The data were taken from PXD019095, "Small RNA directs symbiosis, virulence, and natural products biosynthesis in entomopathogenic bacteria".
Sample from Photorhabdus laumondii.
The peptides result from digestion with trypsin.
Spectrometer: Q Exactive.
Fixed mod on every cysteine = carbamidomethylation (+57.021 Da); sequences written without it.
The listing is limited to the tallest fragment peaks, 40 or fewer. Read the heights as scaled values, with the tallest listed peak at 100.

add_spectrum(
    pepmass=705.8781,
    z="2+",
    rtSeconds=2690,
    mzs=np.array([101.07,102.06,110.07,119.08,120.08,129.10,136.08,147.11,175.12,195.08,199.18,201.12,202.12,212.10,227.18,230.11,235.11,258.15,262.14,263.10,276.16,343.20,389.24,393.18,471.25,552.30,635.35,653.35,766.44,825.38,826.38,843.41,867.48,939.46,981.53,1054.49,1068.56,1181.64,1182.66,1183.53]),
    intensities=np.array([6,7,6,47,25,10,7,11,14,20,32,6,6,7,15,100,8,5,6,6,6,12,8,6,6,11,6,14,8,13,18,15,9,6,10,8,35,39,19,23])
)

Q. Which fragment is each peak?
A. [(147.11, "y1"), (276.16, "y2"), (389.24, "y3"), (552.30, "y4"), (653.35, "y5"), (766.44, "y6"), (867.48, "y7"), (981.53, "y8"), (1068.56, "y9"), (1181.64, "y10"), (230.11, "b2"), (343.20, "b3"), (129.10, "y1-H2O"), (258.15, "y2-H2O"), (635.35, "y5-H2O"), (212.10, "b2-H2O"), (202.12, "a2"), (201.12, "int LS"), (101.07, "imm. Q"), (102.06, "imm. E"), (136.08, "imm. Y"), (1182.66, "y10 isotope")]

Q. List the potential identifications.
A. TQLSNTLTYLEK - 0.99